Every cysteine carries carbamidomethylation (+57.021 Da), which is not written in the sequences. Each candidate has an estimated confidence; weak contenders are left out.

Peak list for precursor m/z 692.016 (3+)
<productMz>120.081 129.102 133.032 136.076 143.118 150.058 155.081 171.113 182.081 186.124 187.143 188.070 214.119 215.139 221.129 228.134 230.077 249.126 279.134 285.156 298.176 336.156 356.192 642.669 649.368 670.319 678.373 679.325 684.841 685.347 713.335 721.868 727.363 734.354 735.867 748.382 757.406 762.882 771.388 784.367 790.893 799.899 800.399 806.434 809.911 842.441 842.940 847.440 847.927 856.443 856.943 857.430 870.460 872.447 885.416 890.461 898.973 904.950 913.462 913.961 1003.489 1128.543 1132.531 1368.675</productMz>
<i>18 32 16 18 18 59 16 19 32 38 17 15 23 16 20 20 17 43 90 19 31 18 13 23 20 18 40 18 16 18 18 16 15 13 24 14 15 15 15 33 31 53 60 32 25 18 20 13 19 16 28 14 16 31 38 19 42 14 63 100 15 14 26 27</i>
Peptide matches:
- NDAQRQATKDAGTIAGLNVM | confident
Modified residues: none
Formula: C84H144N28O31S
Cleavages seen: 12 of 19
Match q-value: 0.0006
From protein: Endoplasmic reticulum chaperone BiP (HSPA5, P11021)
Position in protein: 177-196
Order taken from the database: N1-D2, A3-Q6, K9-D10, A11-T13
Marked peaks: y1 at 150.058, b2 at 230.077, y2 at 249.126, internal GLN at 285.156, internal AGLN at 356.192, b13-H2O++ at 670.319, b13++ at 679.325, b6 at 713.335, b14-NH3++ at 727.363, b14++ at 735.867, b15-NH3++ at 762.882, b15++ at 771.388, b7 at 784.367, b16-H2O++ at 790.893, b16++ at 799.899, b16++ isotope at 800.399, b17-H2O++ at 847.440, b17-NH3++ at 847.927, b17++ at 856.443, b17++ isotope at 856.943, b8 at 885.416, b18-NH3++ at 904.950, b18++ at 913.462, b18++ isotope at 913.961, b10 at 1128.543

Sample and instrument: In terms of species, the sample is from Homo sapiens. Conditions of this sample: strain: HEK 293T; extract: chymotrypsin digest. Enzyme: chymotrypsin. Instrument = Q Exactive; fragmentation = HCD.